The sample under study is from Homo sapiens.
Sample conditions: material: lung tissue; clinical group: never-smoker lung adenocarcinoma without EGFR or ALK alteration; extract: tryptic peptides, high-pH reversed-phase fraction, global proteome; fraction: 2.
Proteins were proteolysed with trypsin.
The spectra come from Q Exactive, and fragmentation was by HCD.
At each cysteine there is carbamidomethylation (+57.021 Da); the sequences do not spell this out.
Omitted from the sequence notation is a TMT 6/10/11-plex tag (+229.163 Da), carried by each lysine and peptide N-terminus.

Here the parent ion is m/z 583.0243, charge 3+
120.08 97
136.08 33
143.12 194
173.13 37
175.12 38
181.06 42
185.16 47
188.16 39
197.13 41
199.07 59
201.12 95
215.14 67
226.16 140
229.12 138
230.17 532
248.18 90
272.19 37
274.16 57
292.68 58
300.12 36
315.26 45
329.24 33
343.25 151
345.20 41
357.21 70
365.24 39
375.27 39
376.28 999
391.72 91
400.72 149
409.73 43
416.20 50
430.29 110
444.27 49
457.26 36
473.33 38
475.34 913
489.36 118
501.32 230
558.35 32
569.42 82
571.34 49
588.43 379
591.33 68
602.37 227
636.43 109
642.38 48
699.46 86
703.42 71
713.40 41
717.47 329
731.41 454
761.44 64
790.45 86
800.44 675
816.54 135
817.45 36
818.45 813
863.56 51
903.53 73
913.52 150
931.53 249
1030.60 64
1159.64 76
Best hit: LSATESIVEIVK (0.99)
Calculated mass: 1746.0544 Da | Matched intensity: 75% | Cleavages seen: 11 of 11 | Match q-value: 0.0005 | Organism: Homo sapiens | Order not fixed by the main ion series: none
Peak labels:
173.13,int. SI-28
201.12,int. SI
229.12,int. VE
230.17,tag ion
315.26,a1
343.25,b1
376.28,y1
430.29,b2
473.33,a3
475.34,y2
501.32,b3
588.43,y3
602.37,b4
699.46,y4-18
703.42,a5
713.40,b5-18
717.47,y4
731.41,b5
790.45,a6
800.44,b6-18
816.54,y5
818.45,b6
903.53,a7
913.52,b7-18
931.53,b7
1030.60,b8
1159.64,b9